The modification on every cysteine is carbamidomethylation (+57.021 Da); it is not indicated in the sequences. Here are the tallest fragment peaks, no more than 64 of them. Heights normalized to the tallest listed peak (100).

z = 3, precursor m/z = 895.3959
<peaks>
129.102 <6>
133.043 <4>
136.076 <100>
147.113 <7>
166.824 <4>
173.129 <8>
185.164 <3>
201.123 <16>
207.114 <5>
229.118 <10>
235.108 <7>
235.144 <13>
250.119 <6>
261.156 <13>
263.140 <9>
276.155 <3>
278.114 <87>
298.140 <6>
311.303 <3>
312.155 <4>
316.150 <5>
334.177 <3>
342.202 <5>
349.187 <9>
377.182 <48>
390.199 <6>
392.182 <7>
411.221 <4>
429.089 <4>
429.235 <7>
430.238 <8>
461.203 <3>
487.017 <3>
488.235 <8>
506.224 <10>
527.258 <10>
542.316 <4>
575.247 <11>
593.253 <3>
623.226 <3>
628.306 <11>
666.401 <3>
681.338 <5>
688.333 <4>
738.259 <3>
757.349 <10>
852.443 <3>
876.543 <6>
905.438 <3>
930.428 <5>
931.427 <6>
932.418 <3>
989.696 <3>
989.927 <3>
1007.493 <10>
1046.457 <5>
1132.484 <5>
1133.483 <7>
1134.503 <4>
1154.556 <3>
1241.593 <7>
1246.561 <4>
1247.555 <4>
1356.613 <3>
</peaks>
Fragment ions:
  147.113 y1
  261.156 y2
  390.199 y3
  527.258 y4
  628.306 y5
  757.349 y6
  1007.493 y8
  1154.556 y9
  1241.593 y10
  1356.613 y11
  989.927 y16++
  1046.457 y17++
  278.114 b2
  377.182 b3
  506.224 b4
  593.253 b5
  129.102 y1-H2O
  575.247 b5-H2O
  688.333 b6-H2O
  250.119 a2
  349.187 a3
  173.129 internal SI-CO
  201.123 internal SI
  207.114 internal SF-CO
  229.118 internal VE
  235.108 internal SF
  235.144 internal YV-CO
  263.140 internal YV
  298.140 internal VES-H2O
  316.150 internal VES
  392.182 internal YVE
  429.235 internal VESI
  133.043 imm(C(cam))
  136.076 imm(Y)
Proposed peptide: [Carbamyl]-AYVESICSNNFDSFLHETHENK
Chance of being right: 99%
Could also be: none close
Formula: C115H166N32O41S
Calculated mass: 2683.1609 Da
Cleavages seen: 15 of 21
Protein: Zinc finger CCCH-type antiviral protein 1 (ZC3HAV1, Q7Z2W4)
Protein positions: 792-813
Order not fixed by the main ion series: A1-Y2, C7-F11, L15-H16

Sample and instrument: The sample was prepared from Homo sapiens. Peptides were generated by digestion with trypsin. Ion dissociation was performed by HCD.